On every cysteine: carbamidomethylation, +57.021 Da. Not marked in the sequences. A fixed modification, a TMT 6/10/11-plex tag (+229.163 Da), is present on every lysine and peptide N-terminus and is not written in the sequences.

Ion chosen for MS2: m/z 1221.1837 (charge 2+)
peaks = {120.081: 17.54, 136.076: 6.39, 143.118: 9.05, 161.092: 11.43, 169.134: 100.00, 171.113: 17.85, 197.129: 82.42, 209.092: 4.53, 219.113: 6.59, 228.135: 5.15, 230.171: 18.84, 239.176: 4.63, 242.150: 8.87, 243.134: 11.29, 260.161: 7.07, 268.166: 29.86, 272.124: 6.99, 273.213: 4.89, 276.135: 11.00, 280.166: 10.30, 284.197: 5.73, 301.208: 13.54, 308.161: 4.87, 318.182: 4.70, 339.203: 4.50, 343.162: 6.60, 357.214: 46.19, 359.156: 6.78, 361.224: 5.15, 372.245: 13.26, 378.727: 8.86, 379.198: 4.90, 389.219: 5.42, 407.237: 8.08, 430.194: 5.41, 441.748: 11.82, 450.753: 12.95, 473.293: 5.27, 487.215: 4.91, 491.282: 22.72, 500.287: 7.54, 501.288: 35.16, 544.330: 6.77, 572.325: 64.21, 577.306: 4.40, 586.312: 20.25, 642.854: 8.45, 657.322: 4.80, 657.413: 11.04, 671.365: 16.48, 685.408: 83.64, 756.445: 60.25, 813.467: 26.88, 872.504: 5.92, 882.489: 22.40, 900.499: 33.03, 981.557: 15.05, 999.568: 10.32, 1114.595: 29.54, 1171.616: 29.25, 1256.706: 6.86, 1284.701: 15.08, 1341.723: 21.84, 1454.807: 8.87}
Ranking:
- AAEAIAGSVDGLGLFAGLLEPVAA [99%]
Chemical formula: C108[13C]4H182N25[15N]O34
Precursor error: +4.6 ppm
Bonds covered: 17 of 23
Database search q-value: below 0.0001
Protein match: Phosphoribosylformylglycinamidine synthase subunit PurQ (purQ, Q31Q18)
Residues: 198-221
Precursor neutral mass: 2440.353 Da
Stretches of unproven order: F15-E20
Ions assigned: y2 161.092 | y3 260.161 | y4 357.214 | b1 301.208 | b2 372.245 | b3 501.288 | b4 572.325 | b5 685.408 | b6 756.445 | b7 813.467 | b8 900.499 | b9 999.568 | b10 1114.595 | b11 1171.616 | b12 1284.701 | b13 1341.723 | b14 1454.807 | y3-H2O 242.150 | y4-H2O 339.203 | b8-H2O 882.489 | b9-H2O 981.557 | a1 273.213 | a3 473.293 | a4 544.330 | a5 657.413 | a8 872.504 | a12 1256.706 | internal GL-CO 143.118 | internal PV-CO 169.134 | internal GL 171.113 | internal PV 197.129 | internal FA 219.113 | internal GLG 228.135 | internal LE 243.134 | internal PVA 268.166 | internal AEA 272.124 | internal FAG 276.135 | internal LGL 284.197 | internal GLF 318.182 | internal DGLG 343.162 | internal GSVD 359.156 | internal GLFA 389.219 | imm(F) 120.081 | tag ion 230.171

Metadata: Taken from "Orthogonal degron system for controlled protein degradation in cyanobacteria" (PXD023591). The material is from Synechococcus elongatus PCC 7942 = FACHB-805. The study installs and optimizes an orthogonal degron system for inducible, controlled protein degradation in the cyanobacterium Synechococcus elongatus PCC 7942. Proteome-wide effects were assessed by TMT-labelled quantitative proteomics comparing uninduced cultures with cultures induced for 2 h and 4 h, three replicates each, all multiplexed in one run. Sample conditions: strain: PCC 7942; method: TMT labelling, nanoLC-MS/MS Q Exactive HF-X, HCD DDA; mixed conditions: uninduced, 2 h induced, 4 h induced degron system (3 replicates each). Protease used: trypsin.